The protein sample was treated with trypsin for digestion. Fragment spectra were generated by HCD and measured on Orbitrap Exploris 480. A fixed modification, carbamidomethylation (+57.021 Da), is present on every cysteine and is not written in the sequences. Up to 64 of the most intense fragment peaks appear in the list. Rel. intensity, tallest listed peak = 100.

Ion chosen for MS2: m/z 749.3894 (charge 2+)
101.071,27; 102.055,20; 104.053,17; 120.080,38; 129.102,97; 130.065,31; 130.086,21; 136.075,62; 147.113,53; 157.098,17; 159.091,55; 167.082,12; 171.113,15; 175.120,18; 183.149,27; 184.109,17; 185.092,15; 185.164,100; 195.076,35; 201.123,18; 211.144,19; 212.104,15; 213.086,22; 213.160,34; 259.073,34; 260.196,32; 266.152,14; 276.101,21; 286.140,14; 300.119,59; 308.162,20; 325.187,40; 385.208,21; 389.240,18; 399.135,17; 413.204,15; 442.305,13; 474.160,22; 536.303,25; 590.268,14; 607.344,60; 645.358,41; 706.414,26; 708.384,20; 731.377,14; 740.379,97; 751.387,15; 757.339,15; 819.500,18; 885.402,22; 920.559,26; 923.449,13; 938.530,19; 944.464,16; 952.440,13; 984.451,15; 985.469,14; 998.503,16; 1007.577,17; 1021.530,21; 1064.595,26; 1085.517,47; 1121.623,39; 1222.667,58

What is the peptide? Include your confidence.
* QM[+15.9949]TGGSTLVAFELK (highly likely)

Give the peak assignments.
{"101.071": "a1+", "102.055": "imm(E)", "104.053": "imm(M)", "120.080": "imm(F)", "129.102": "y1-H2O+", "130.086": "y1-NH3+", "147.113": "y1+", "212.104": "b2-CH4SO+", "259.073": "b2-NH3+", "260.196": "y2+", "276.101": "b2+", "389.240": "y3+", "474.160": "b5-NH3+", "536.303": "y4+", "607.344": "y5+", "706.414": "y6+", "740.379": "p-H2O++", "819.500": "y7+", "944.464": "b10-H2O+", "1007.577": "y9+", "1064.595": "y10+", "1121.623": "y11+", "1222.667": "y12+"}

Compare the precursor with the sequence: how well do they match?
Using the theoretical m/z of 749.3845, one obtains an error of +6.5 ppm.

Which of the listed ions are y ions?
y1, y2, y3, y4, y5, y6, y7, y9, y10, y11 and y12.

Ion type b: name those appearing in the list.
b2.